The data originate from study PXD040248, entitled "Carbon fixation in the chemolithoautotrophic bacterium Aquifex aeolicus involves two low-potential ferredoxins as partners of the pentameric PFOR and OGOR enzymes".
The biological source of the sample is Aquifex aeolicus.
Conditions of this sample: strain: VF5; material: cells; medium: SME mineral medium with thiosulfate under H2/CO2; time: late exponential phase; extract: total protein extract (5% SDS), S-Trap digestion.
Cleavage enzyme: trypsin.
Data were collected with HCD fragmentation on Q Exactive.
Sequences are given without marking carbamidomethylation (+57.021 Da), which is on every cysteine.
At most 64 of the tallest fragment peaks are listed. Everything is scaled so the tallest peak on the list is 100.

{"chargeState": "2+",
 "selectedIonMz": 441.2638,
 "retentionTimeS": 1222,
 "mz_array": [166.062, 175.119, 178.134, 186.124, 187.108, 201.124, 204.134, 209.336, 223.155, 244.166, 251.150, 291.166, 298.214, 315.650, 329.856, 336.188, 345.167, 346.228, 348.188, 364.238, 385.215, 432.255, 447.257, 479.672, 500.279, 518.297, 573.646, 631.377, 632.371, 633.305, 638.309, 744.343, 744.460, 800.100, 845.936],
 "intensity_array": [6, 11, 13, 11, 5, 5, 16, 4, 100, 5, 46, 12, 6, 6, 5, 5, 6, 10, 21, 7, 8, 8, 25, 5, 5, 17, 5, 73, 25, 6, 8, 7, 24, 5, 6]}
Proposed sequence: HIIAVGSGK [secure]
Mods: none
Bonds covered: 7 of 8
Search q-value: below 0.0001
Protein match: Iron-sulfur cluster carrier protein (mrp, O66946)
Position in protein: 113-121
Species: Aquifex aeolicus
Order taken from the database: G8-K9
Interpreted peaks: a_2 223.155 | y_7 631.377 | b_2 251.150 | y_5 447.257 | y_8 744.460 | y_4 348.188 | y_6 518.297 | y_2 204.134 | y_3 291.166 | y_2-H2O 186.124 | b_3-H2O 346.228 | precursor-H2O^2 432.255 | b_3 364.238 | int(IIA) 298.214 | y_2-NH3 187.108 | y_6-H2O 500.279